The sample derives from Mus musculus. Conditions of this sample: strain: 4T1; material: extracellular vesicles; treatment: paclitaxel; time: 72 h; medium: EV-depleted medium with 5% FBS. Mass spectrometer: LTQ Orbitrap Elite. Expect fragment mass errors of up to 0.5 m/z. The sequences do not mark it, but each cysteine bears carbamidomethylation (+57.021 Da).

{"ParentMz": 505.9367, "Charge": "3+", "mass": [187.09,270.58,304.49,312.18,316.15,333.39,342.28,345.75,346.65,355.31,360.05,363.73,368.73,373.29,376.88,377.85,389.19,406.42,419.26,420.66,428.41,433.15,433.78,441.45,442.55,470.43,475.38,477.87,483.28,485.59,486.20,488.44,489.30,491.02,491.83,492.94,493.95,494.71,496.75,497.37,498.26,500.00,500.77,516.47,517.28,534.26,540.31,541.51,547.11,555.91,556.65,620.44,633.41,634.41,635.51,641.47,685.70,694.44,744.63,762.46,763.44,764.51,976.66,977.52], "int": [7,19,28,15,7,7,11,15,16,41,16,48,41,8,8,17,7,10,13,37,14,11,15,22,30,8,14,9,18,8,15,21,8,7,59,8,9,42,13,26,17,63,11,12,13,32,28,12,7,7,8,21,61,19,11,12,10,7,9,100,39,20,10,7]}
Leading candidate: unassigned